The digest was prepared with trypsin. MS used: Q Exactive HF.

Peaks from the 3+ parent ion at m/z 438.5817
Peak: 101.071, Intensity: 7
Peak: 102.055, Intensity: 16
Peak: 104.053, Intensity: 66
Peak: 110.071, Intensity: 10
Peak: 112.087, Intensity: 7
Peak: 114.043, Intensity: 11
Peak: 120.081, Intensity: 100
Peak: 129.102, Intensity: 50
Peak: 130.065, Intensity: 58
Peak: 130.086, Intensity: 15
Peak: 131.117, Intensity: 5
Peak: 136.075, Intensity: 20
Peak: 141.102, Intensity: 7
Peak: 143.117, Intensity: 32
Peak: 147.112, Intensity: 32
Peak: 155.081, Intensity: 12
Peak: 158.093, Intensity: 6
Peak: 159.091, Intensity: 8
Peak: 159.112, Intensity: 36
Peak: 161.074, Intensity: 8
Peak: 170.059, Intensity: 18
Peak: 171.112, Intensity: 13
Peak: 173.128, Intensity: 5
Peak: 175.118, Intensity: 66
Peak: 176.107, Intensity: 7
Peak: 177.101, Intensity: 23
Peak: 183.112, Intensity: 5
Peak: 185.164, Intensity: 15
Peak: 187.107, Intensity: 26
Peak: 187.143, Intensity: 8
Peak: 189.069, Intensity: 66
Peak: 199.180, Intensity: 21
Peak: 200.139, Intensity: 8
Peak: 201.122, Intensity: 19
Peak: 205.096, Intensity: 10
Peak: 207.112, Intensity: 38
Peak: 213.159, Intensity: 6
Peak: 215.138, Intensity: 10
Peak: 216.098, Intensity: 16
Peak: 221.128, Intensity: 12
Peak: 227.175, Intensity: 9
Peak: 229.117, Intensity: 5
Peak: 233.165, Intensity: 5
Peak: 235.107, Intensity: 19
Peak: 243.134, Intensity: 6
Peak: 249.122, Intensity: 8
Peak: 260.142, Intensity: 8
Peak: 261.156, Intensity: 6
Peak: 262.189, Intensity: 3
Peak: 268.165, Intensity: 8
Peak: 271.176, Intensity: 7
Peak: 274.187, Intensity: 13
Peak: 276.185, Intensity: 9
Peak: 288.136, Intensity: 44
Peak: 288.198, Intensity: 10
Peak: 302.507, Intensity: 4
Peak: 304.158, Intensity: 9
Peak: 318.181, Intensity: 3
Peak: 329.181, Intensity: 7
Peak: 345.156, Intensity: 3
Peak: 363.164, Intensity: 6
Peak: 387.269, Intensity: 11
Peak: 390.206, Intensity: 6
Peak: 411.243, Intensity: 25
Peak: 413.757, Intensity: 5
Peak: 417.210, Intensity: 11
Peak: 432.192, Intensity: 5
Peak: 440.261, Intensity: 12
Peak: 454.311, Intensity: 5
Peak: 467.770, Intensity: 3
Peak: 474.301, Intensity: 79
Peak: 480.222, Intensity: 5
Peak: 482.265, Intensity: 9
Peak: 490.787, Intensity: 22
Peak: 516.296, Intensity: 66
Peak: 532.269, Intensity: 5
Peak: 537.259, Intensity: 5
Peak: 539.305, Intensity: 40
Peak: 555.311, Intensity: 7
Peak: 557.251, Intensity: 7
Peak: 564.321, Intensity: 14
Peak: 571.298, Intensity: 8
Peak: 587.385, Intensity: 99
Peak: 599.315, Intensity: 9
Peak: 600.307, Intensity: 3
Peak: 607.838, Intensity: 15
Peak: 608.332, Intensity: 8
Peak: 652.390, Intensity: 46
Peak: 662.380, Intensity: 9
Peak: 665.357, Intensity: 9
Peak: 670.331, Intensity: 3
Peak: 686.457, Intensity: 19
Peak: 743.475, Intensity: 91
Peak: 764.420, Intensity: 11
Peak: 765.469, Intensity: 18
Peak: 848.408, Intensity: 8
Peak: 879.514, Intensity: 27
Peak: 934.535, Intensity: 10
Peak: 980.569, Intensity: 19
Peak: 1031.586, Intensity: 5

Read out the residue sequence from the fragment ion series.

The precursor at m/z 438.5817, charge 3+, has a neutral mass of 1312.723 Da.

y ions read from the C-terminal end; the starting point is water plus a proton (19.018):
y1 175.118: +156.100 = R
y2 274.187: +99.069 = V
y3 411.243: +137.056 = H
y4 539.305: +128.062 = Q
y5 652.390: +113.085 = L/I
y6 765.469: +113.079 = L/I
y7 879.514: +114.045 = N
y8 980.569: +101.055 = T
Delta mass, final y ion to intact peptide (MH+): 333.16 = possibly F + W (order not shown)

So far the sequence reads [333.16 Da]TNLLQHVR, with masses in place of the unread parts. L = Leu or Ile.

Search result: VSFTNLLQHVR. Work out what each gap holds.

VSF accounts for the 333.16 gap (calc. 333.169).
Its calculated mass is 1312.725 Da, and the precursor gives 1312.723.

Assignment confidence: 99%
Annotation:
  101.07 immonium Q
  110.07 immonium H
  112.09 immonium R-NH3
  120.08 immonium F
  158.09 y1-NH3
  159.11 a2
  175.12 y1
  187.11 b2
  274.19 y2
  318.18 y5-NH3^2
  329.18 int(TNL)
  345.16 int(FTN-H2O)
  363.16 int(FTN)
  411.24 y3
  417.21 b4-H2O
  440.26 y7^2
  482.27 y8-NH3^2
  490.79 y8^2
  539.31 y4
  555.31 y9-H2O^2
  564.32 y9^2
  599.32 y10-NH3^2
  607.84 y10^2
  652.39 y5
  765.47 y6
  879.51 y7
  980.57 y8